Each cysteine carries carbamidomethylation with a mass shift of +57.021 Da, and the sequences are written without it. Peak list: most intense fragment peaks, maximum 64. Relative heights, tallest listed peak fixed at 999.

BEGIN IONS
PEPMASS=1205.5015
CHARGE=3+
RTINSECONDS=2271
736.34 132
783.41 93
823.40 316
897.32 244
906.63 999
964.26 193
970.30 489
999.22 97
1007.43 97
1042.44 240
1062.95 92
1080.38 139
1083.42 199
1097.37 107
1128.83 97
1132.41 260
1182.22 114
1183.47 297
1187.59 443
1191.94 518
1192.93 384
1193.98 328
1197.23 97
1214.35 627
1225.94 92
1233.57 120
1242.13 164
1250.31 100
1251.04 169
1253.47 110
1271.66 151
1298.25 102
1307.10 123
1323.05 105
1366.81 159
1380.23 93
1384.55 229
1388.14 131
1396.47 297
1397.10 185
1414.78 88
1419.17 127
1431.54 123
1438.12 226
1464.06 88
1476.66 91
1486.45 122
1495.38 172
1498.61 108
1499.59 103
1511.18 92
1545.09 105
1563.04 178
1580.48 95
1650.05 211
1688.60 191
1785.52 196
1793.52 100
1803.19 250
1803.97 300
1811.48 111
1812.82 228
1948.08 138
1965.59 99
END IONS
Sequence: NM[+15.9949]LSYDFDLVGSDQSDPNTNSTNLFSDDTDDR
Est. probability: 99%
Not ruled out: -
Modifications: oxidation on M2; Elemental formula: C148H220N40O64S; Theoretical neutral mass: 3613.4911 Da; Share of listed intensity explained: 40%; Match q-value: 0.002; Order not fixed by the main ion series: N1-D6, F7-D8, L9-V10, D13-Q14, P17-N23, D27-R32
Fragment ions:
- y6+, 736.34
- y7+, 823.40
- y16++, 906.63
- y17++, 964.26
- y8+, 970.30
- y18++, 1007.43
- y9+, 1083.42
- b9-H2O+, 1097.37
- y20++, 1128.83
- y22-H2O++, 1191.94
- b10+, 1214.35
- b11-H2O+, 1253.47
- b11+, 1271.66
- y24++, 1307.10
- b24++, 1323.05
- b25++, 1396.47
- y26++, 1438.12
- b15+, 1688.60

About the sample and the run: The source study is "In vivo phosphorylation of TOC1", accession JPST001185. Species sampled: Arabidopsis thaliana. Experimental condition: material: leaf; extract: anti-Myc immunoprecipitate, SDS-PAGE gel band. Digestion: trypsin. Instrument: LTQ Orbitrap, CID. Fragment tolerance: 0.5 m/z.